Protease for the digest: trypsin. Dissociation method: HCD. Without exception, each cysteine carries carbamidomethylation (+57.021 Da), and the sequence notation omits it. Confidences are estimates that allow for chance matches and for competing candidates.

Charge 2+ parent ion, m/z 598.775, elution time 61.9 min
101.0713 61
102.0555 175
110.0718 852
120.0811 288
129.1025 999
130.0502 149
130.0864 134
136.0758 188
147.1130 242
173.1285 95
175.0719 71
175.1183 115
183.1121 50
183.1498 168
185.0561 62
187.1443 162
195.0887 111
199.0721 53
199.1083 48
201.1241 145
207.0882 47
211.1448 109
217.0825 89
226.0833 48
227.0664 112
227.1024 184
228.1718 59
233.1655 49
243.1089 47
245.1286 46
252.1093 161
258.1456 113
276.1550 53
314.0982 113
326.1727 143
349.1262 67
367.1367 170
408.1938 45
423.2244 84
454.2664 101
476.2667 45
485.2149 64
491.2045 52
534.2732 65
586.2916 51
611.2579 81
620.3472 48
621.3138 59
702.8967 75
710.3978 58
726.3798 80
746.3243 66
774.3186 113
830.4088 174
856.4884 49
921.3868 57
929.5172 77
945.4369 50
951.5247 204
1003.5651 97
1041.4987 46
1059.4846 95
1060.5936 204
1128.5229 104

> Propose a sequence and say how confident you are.
1. HNDPFYFEK (99%)

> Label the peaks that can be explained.
ion	m/z
immonium E	102.0555
immonium H	110.0718
immonium F	120.0811
y(1)-H2O	129.1025
y(1)-NH3	130.0864
immonium Y	136.0758
y(1)	147.1130
b(2)	252.1093
y(2)-H2O	258.1456
y(2)	276.1550
b(3)-H2O	349.1262
b(3)	367.1367
int PFY	408.1938
y(3)	423.2244
y(4)	586.2916
b(5)	611.2579
a(6)	746.3243
b(6)	774.3186
y(6)	830.4088
b(7)	921.3868
y(7)	945.4369
y(8)	1059.4846

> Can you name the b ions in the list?
b2, b3, b5, b6 and b7.

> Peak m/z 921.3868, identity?
That's b(7) at m/z 921.3868, in other words the first 7 residues (HNDPFYF), charge 1+.